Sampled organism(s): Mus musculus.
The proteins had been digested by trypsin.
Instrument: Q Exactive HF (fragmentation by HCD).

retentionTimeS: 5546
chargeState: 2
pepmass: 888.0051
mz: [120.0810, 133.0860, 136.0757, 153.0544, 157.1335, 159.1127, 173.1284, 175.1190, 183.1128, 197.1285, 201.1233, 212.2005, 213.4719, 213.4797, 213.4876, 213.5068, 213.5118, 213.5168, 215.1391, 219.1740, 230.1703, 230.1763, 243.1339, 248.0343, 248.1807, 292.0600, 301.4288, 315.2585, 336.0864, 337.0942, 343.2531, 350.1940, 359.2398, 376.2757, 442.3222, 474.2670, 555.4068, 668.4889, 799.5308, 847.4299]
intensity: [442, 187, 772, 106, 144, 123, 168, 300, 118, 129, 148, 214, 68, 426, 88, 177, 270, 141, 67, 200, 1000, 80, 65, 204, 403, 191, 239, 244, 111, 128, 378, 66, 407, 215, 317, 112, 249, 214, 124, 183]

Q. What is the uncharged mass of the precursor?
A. Taking the proton mass 1.00728 off the m/z and then multiplying by 2 gives 1773.996 Da.

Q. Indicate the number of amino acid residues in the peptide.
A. It contains 13 residues.

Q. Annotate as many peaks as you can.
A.
175.1190,y1+ +R
359.2398,y3+ +AL
474.2670,y4+ +D
847.4299,y7+ +PFE
343.2531,b1+ +(+229.16)-L
442.3222,b2+ +V
555.4068,b3+ +I
668.4889,b4+ +L
799.5308,b5+ +M
315.2585,a1+
120.0810,imm F
230.1703,whole tag

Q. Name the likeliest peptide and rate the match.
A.
- (+229.16)-LVILMEPFEDALR (99%)